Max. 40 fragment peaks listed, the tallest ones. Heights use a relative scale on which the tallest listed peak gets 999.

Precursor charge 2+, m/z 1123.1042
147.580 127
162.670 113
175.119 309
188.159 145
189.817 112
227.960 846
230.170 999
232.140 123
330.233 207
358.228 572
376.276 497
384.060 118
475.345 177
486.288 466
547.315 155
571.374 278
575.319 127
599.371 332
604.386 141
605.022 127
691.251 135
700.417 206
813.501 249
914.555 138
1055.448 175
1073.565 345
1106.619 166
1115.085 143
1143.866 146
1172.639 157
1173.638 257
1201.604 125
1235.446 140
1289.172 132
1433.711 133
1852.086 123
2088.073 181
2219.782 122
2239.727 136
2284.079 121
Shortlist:
1) [+229.1629]-QQLTLTEEPEENEVK[+229.1629]: very strong
Modified residues: a TMT 6/10/11-plex tag on the N-terminus and a TMT 6/10/11-plex tag on K15 | Mass error: +2.1 ppm | Share of listed intensity explained: 51% | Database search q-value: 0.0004 | Taxon: Drosophila melanogaster | Neutral mass: 2244.194 Da
Peak assignments: tag ion at 230.170 | b1 at 358.228 | y1 at 376.276 | b2 at 486.288 | y7 at 1073.565 | b3 at 599.371 | a3 at 571.374 | b5 at 813.501 | a1 at 330.233 | b4 at 700.417 | y2 at 475.345 | b8 at 1172.639 | y3 at 604.386 | b6 at 914.555

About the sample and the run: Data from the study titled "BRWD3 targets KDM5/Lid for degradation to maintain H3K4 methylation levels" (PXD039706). Source organism: Drosophila melanogaster. Sample details: material: embryos; time: 18-24 h after egg laying; extract: anti-HA immunoprecipitation; mixed conditions: BRWD3-HA IP and Oregon-R control IP, 3 replicates each. Cleaved with trypsin. Instrument: Orbitrap Fusion; fragmentation: HCD.